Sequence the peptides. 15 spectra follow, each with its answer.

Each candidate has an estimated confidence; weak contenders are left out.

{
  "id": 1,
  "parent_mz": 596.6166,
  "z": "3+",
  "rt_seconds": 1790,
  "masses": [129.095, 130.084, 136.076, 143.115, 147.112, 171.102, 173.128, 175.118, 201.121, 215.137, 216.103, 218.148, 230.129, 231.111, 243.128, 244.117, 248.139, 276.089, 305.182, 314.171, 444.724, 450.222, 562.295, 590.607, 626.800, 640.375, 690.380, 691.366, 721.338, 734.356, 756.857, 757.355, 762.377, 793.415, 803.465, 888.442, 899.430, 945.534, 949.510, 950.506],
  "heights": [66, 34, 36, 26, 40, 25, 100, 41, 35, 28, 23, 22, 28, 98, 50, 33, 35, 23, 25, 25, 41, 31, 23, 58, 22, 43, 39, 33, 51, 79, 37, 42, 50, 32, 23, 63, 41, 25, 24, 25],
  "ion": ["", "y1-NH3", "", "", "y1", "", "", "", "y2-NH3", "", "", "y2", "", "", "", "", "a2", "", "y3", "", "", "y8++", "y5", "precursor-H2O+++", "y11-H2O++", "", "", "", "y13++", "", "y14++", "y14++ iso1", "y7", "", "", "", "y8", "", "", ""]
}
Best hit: QFAGNEELHAEWASAK [99%]

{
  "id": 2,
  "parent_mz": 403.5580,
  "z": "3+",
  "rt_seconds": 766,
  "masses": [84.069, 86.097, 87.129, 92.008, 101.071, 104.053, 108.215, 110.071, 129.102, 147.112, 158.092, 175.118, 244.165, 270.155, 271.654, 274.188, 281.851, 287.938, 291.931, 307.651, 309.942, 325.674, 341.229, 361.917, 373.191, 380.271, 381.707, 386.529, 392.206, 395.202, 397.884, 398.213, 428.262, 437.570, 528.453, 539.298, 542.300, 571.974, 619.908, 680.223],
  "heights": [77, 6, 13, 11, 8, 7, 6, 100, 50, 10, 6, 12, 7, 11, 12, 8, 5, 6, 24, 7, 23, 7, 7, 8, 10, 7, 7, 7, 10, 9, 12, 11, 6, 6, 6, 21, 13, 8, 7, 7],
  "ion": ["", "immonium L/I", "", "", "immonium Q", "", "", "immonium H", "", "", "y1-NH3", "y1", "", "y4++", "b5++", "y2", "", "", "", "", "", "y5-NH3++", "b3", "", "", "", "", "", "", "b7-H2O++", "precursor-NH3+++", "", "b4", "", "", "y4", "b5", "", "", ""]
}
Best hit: RALSNQHQVR [99%]

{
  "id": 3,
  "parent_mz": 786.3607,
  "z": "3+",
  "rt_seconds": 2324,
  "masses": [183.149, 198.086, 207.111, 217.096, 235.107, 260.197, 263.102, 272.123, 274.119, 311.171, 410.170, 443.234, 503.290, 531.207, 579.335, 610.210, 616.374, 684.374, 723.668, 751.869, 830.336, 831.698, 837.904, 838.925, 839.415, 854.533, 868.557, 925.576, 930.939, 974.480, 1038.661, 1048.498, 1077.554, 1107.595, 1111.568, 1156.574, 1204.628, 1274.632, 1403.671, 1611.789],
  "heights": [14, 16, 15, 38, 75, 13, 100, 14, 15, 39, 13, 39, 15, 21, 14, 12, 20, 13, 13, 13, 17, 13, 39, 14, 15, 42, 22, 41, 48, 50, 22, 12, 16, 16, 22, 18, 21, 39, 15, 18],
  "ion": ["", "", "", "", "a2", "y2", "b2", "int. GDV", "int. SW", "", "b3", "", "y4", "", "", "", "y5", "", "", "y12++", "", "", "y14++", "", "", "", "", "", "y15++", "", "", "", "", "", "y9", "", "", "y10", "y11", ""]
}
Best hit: FDFSWGDVEYHQETLENLK [99%]

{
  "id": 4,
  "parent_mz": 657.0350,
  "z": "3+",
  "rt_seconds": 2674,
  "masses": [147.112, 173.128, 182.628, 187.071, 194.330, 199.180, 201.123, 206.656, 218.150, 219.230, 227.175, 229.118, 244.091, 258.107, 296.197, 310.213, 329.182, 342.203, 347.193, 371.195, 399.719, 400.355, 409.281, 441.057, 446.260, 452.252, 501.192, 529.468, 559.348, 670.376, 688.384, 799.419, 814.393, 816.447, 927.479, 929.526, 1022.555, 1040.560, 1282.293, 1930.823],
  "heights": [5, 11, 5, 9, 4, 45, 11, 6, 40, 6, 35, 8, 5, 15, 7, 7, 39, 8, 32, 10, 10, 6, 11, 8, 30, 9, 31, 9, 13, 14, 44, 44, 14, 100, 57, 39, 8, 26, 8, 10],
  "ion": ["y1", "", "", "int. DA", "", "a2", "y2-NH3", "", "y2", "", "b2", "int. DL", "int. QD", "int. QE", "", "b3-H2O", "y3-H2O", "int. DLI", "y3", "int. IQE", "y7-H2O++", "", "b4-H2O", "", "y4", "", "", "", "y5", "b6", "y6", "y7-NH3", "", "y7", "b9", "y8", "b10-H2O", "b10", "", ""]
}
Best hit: IITVQDAADLIQELVEAK [99%]

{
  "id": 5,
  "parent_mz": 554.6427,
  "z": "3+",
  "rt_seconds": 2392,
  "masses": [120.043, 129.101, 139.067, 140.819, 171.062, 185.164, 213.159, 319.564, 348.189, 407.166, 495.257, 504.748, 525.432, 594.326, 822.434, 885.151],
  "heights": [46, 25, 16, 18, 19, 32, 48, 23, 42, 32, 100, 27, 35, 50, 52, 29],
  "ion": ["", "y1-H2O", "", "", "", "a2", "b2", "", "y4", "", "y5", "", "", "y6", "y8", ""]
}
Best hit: IVVADTLQEVVFGSGK [90%]

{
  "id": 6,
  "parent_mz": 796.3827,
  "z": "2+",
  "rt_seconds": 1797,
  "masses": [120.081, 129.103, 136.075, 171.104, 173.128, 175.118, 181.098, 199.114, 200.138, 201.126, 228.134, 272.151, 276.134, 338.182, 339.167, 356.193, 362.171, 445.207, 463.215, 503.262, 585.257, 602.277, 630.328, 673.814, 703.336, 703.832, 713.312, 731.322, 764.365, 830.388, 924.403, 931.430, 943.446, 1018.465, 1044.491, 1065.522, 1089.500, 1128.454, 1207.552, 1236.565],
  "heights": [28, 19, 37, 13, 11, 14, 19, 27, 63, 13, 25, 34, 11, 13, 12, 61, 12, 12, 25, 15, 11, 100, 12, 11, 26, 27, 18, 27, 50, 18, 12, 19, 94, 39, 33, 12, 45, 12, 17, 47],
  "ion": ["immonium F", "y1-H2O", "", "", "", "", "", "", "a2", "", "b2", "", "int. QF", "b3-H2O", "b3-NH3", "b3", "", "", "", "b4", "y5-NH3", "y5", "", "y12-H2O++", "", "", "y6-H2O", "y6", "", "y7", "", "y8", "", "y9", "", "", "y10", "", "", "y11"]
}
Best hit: NLQFASTVEPDNEK [99%]

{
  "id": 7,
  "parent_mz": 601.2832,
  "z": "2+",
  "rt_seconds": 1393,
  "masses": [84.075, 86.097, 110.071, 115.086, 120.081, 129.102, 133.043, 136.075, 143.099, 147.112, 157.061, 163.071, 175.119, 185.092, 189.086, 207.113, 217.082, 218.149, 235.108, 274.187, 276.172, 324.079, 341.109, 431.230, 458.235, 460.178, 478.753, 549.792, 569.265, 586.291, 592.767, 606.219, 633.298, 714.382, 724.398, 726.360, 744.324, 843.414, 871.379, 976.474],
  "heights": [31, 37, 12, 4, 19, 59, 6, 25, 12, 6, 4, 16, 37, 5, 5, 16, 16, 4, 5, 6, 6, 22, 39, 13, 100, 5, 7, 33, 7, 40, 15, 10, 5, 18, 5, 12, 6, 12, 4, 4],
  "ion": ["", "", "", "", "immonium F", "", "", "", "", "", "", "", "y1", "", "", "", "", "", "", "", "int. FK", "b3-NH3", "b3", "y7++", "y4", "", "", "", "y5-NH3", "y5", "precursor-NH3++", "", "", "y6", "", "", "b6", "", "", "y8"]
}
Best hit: [Gln->pyro-Glu]-QNDFKQPGER [99%]

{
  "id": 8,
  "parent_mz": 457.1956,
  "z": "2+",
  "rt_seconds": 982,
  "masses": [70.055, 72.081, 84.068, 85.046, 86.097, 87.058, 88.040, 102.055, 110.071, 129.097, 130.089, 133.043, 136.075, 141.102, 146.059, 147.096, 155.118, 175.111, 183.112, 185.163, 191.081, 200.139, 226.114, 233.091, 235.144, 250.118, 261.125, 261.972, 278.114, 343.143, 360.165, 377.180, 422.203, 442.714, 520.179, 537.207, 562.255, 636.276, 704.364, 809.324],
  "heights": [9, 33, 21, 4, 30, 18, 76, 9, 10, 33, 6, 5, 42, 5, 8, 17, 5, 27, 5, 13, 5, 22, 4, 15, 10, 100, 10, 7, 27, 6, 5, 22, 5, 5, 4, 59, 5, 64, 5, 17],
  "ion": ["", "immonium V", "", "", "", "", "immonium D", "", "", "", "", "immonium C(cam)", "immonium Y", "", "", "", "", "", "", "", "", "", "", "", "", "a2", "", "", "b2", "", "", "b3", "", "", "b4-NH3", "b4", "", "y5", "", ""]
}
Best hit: NYVC[Carbamidomethyl]SDR [90%]

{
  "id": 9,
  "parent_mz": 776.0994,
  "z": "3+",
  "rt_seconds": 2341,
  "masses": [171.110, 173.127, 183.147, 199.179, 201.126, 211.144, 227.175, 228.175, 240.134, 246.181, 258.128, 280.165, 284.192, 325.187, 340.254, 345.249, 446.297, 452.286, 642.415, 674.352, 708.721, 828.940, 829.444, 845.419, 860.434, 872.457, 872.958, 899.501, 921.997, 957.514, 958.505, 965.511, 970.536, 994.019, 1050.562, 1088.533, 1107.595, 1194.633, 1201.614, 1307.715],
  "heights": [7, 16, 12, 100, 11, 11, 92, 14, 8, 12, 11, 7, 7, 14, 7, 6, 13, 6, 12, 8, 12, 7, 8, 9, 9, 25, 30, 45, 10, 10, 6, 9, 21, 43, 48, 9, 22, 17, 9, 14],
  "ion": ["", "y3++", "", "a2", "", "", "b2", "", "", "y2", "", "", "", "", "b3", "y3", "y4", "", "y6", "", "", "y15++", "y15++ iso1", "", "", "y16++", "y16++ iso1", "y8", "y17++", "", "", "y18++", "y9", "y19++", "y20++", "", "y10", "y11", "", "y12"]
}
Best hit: ILLGSVSSYVLSHAPC[Carbamidomethyl]PVTVVK [99%]

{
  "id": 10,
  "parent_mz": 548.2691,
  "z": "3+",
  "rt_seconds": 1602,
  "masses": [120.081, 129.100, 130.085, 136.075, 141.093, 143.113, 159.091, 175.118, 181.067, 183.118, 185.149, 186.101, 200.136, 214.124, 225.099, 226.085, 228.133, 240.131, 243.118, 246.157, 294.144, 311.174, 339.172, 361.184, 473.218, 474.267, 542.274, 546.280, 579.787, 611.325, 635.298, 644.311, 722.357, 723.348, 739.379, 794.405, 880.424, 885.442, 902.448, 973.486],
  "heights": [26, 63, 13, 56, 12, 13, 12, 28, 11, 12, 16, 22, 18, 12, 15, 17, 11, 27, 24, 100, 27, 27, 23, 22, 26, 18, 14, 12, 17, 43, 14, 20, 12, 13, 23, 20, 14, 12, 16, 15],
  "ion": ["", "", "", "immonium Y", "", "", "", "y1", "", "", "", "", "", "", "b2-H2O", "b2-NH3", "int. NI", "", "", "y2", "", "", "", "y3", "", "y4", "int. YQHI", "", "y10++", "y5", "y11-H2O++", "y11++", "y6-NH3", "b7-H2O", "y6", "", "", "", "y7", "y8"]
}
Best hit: QNIEGQAYQHIDAR [99%]

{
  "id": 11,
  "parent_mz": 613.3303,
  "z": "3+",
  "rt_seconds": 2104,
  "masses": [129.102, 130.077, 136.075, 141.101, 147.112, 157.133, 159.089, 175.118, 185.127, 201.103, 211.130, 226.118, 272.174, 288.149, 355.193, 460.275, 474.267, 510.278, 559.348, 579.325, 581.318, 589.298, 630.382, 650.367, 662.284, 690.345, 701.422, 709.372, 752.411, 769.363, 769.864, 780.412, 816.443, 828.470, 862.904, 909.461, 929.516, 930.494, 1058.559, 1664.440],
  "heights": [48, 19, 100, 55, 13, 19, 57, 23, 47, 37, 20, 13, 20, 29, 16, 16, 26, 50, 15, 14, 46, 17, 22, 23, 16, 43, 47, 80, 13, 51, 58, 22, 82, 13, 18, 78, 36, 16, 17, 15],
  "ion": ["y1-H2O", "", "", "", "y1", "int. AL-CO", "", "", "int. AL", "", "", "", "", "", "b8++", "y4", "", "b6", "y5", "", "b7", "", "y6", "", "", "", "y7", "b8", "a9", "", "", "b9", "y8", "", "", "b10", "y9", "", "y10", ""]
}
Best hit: ARPGGAAQAEIDAAVEALK [99%]

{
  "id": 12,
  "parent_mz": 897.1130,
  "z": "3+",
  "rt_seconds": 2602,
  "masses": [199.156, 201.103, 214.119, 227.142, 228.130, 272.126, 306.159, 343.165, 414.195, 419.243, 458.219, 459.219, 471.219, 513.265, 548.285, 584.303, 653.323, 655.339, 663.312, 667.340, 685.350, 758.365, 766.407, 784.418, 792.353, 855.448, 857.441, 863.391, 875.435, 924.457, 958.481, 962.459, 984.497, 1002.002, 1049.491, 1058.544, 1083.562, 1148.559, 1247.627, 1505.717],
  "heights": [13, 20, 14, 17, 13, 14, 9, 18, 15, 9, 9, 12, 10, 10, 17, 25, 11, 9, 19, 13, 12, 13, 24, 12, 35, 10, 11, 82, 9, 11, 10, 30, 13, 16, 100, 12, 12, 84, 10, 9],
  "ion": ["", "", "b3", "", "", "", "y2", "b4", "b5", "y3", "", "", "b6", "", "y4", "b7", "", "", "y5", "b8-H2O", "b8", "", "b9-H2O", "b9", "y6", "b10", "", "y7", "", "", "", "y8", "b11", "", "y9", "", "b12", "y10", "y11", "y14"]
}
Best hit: AAAEAGLTVAEVTGSNVVSVAEDELMR [99%]

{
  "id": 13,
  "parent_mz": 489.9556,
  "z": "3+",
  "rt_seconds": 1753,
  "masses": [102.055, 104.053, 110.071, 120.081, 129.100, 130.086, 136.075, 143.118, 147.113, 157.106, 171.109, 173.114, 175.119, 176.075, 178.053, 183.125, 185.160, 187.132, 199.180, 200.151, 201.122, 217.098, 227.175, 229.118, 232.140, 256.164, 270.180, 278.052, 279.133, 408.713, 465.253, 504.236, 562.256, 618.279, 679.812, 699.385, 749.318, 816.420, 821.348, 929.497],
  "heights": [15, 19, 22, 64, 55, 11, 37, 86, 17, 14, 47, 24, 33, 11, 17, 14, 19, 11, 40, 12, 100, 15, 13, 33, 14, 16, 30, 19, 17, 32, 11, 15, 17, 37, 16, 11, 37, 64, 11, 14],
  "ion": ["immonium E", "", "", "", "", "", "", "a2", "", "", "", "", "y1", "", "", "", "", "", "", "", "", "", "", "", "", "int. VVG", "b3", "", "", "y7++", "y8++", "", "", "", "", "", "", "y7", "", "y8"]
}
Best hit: AVVGVILPGETKER [90%]

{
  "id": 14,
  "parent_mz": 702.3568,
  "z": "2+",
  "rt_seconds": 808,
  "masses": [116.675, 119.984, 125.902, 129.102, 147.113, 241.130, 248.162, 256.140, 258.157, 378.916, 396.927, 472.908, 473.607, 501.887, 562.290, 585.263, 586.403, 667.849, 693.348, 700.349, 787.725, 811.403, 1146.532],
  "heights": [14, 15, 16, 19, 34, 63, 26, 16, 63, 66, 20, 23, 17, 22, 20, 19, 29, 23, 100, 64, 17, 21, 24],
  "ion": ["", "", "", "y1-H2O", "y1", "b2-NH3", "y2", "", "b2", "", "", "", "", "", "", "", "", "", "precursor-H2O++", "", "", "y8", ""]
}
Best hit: TRPHTFASNSGTK [90%]

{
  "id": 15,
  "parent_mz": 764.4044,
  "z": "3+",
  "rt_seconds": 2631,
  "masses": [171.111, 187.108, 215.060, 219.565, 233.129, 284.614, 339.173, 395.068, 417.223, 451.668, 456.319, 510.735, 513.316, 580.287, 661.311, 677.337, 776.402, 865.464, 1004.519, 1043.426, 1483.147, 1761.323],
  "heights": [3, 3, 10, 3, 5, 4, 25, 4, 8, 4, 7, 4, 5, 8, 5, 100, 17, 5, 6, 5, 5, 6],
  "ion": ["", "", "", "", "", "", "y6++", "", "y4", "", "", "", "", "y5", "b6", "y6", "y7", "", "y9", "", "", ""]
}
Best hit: IFDDGLISIVDVDLVPYGNAR [90%]

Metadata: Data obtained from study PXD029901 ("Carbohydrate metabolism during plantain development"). Organism(s): Musa AAB Group. Lyophilized fruit pulp; phenol extraction with ammonium acetate precipitation; 20 µg protein trypsin digested, C18 spin column cleanup; Ultimate 3000 UPLC with Q Exactive Orbitrap; label-free quantification in Progenesis with Mascot search. Conditions of this sample: material: fruit pulp; extract: phenol extraction, ammonium acetate precipitation, tryptic digest. Proteins were digested with trypsin. For these measurements the instrument was Q Exactive.